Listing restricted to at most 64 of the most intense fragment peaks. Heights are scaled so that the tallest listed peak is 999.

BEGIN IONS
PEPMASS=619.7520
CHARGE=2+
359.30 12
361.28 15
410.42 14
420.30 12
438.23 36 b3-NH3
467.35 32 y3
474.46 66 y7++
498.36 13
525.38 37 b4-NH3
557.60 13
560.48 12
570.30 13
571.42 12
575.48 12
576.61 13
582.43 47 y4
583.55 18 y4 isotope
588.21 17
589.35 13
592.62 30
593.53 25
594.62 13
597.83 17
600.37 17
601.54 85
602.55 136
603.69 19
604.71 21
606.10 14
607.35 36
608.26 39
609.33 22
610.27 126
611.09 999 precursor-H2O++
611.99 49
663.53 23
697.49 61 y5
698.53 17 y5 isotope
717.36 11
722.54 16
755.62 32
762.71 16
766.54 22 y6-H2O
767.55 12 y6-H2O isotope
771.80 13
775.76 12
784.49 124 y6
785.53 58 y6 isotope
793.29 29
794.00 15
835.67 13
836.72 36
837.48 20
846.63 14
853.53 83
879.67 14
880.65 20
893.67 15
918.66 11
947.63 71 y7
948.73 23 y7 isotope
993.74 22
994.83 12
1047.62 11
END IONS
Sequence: QYYSDDYER, very strong
Monoisotopic mass: 1237.4887 Da
Explained intensity: 56%
Protein's organism: Selaginella moellendorffii

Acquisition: Taxon: Selaginella moellendorffii. Sample conditions: run type: fraction series; material: green tissue; extract: native protein extract, size exclusion chromatography; fraction: SEC fraction 20. Cleavage enzyme: trypsin. Data acquired on Orbitrap Fusion Lumos. Fragment m/z values are accurate only to about 0.5.